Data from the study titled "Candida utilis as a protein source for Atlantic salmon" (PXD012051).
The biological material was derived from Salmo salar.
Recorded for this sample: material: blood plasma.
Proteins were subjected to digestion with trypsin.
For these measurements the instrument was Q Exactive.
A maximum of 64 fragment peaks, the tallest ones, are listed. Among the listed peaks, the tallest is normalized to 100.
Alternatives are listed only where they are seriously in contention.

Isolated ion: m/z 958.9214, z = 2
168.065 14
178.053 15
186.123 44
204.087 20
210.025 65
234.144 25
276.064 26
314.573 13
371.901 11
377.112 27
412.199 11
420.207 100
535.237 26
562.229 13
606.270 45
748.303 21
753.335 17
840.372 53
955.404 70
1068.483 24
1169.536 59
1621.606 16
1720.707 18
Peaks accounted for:
mz,ion
186.12,b2
234.14,y2
276.06,int C(+57.02)D
377.11,int C(+57.02)DT
420.21,y4
535.24,y5
562.23,b5
606.27,y6
748.30,b6
753.34,y7
840.37,y8
955.40,y9
1068.48,y10
1169.54,y11
Peptide: GKC(+57.02)DTWTIN(+0.98)SFADGESK [0.99]
Modified residues: carbamidomethylation on C3 and deamidation on N9
Mass error: +1.3 ppm
Intensity explained: 75%
Bonds covered: 11 of 16